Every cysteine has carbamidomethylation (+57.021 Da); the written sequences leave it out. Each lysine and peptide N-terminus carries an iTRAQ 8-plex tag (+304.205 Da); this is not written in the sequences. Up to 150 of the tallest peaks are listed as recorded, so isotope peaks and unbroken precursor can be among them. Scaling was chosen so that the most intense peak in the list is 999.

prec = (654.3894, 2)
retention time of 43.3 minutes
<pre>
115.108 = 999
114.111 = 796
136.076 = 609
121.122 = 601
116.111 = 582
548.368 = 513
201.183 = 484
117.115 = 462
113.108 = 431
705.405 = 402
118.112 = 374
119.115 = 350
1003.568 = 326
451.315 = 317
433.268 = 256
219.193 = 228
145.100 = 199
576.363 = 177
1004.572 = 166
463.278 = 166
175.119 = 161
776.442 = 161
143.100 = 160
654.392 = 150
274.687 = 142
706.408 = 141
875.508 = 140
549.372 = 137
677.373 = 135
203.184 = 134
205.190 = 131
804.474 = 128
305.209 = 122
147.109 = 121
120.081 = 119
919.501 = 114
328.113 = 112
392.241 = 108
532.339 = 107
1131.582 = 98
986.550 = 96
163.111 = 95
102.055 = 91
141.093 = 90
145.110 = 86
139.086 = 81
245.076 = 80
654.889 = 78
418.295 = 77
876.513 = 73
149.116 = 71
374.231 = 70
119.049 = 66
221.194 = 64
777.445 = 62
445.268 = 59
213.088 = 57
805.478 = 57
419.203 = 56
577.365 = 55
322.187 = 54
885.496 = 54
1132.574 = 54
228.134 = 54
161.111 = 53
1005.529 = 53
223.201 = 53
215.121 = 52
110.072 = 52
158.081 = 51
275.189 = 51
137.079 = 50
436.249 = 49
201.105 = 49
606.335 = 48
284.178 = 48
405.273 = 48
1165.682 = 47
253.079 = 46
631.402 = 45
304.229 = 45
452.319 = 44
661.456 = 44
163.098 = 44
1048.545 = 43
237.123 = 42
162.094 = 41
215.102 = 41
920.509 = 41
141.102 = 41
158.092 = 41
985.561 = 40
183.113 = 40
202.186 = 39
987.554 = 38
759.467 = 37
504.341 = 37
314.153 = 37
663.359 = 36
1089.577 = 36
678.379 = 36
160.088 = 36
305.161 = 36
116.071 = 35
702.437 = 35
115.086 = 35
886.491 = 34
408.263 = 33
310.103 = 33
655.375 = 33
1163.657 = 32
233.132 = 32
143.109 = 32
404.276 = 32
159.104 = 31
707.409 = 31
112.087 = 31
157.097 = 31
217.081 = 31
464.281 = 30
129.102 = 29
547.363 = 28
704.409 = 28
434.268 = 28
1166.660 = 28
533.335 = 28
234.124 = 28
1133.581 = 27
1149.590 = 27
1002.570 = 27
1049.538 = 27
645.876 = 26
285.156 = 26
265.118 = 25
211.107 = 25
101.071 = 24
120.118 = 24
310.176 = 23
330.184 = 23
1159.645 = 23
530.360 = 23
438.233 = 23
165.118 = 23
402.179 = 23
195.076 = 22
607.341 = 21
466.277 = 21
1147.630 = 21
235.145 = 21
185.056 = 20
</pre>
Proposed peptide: QVVAGLNFR - 0.99
Chemical formula: C52[13C]7H98N17[15N]O15 | Mass error: -1.7 ppm | Bond coverage: 7 of 8 | Source protein: Kininogen-1 (KNG1, P01042) | Species: Homo sapiens | Stretches of unproven order: L6-N7
Fragment matches: 115.108 is tag reporter; 114.111 is tag reporter; 121.122 is tag reporter; 116.111 is tag reporter; 117.115 is tag reporter; 113.108 is tag reporter; 118.112 is tag reporter; 119.115 is tag reporter; 433.268 is b1; 175.119 is y1; 776.442 is y7; 654.392 is precursor++; 875.508 is y8; 677.373 is y6; 532.339 is b2; 654.889 is precursor++ isotope; 876.513 is y8 isotope; 777.445 is y7 isotope; 419.203 is y3-NH3; 322.187 is y2; 606.335 is y5; 405.273 is a1; 631.402 is b3; 158.092 is y1-NH3; 759.467 is b5; 504.341 is a2; 678.379 is y6 isotope; 305.161 is y2-NH3; 702.437 is b4; 112.087 is imm(R-NH3); 434.268 is b1 isotope; 645.876 is precursor-NH3++; 101.071 is imm(Q); 120.118 is tag reporter; 607.341 is y5 isotope

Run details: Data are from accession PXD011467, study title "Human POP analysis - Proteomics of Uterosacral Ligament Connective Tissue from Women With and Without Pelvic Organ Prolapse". The material is from Homo sapiens. Recorded for this sample: material: uterosacral ligament connective tissue. The proteins were cleaved with trypsin. Instrument used: Q Exactive.